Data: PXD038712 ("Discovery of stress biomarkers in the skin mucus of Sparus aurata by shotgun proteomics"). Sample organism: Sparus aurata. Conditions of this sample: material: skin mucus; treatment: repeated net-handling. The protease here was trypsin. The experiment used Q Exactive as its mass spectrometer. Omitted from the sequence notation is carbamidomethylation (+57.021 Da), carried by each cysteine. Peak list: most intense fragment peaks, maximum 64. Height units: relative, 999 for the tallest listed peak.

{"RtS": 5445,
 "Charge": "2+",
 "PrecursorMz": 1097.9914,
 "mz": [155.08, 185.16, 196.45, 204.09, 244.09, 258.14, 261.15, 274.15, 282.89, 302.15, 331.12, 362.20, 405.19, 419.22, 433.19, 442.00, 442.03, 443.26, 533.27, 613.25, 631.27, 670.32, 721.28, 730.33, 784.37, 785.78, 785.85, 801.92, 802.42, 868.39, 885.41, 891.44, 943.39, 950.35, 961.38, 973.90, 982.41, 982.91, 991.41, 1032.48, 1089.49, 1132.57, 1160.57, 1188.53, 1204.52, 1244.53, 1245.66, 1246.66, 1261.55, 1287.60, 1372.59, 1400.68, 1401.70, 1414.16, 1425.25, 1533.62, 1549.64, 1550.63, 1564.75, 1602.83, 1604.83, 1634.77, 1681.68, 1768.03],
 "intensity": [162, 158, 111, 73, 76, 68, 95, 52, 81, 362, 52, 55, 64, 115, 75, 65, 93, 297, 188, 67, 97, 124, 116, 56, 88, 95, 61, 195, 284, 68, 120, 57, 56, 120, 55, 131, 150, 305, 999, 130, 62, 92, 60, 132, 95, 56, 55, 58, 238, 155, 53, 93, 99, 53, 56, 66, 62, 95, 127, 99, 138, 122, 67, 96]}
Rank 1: VIPGFMCQGGDFTNHNGTGGK as its M+1 isotope
Probability correct: 0.90
Share of listed intensity explained: 47%
Protein: Peptidyl-prolyl cis-trans isomerase (LOC115592637, A0A671YJV0)
Species: Sparus aurata
Precursor neutral mass: 2193.968 Da (M+1 peak)
Fragment assignments:
- 261.15: y3 +GGK
- 362.20: y4 +T
- 419.22: y5 +G
- 533.27: y6 +N
- 670.32: y7 +H
- 784.37: y8 +N
- 885.41: y9 +T
- 1032.48: y10 +F
- 1204.52: y12 +GD
- 1261.55: y13 +G
- 1549.64: y15 +CQ
- 991.41: y19^2
- 868.39: y9-NH3
- 1372.59: y14-NH3
- 982.41: y19-H2O^2
- 982.91: y19-NH3^2
- 185.16: a2
- 302.15: PGF internal
- 433.19: PGFM internal
- 721.28: PGFMCQ internal
- 1550.63: y15 isotope